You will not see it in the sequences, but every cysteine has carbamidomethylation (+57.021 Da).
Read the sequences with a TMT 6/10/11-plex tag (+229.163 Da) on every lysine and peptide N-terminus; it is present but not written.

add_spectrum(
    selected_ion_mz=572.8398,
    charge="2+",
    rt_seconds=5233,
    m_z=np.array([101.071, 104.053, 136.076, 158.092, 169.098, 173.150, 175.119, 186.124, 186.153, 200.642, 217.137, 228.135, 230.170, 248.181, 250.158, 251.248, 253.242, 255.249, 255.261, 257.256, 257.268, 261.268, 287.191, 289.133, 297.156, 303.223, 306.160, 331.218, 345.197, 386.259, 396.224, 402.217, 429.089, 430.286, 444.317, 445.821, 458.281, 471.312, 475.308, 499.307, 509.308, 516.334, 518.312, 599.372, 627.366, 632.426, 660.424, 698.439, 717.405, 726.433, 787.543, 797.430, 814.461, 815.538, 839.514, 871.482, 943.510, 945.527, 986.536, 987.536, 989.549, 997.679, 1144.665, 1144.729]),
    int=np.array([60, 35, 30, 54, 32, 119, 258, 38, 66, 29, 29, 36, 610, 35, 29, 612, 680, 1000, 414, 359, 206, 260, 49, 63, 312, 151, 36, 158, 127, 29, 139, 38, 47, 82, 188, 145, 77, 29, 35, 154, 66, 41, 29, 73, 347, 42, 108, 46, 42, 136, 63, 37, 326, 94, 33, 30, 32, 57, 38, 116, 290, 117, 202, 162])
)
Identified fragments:
* 175.119 = y1 +R
* 306.160 = y2 +M
* 518.312 = y4 +VL
* 717.405 = y6 +AQ
* 814.461 = y7 +P
* 331.218 = b1 +T
* 499.307 = b3 +PA
* 627.366 = b4 +Q
* 726.433 = b5 +V
* 839.514 = b6 +L
* 158.092 = y1-NH3
* 289.133 = y2-NH3
* 402.217 = y3-NH3
* 797.430 = y7-NH3
* 303.223 = a1
* 471.312 = a3
* 599.372 = a4
* 698.439 = a5
* 1144.665 = prec
* 297.156 = internal PAQ
* 396.224 = internal PAQV
* 509.308 = internal PAQVL
* 101.071 = imm. Q
* 104.053 = imm. M
* 230.170 = cleaved tag
Candidates, best first:
* TPAQVLMR, very strong
Modifications: only the fixed ones
Elemental formula: C47[13C]4H90N13[15N]O13S
Precursor mass error: +1.2 ppm
Backbone bonds with an ion: 7 of 7
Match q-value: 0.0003
From protein: aldose reductase (A0A3Q2FHM3)
Residues: 244-251
Neutral mass: 1143.665 Da
Residues whose order the peaks leave open: none

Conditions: Species sampled: Cyprinodon variegatus. Sample details: run type: fraction series; material: liver; sex: male; TMT mix: 5 ethinyl estradiol 100 ng/L pools and 5 solvent control (DMSO) pools; time: 7 days exposure. Protein cleavage by trypsin. Measurements were performed with LTQ Orbitrap Elite as the instrument.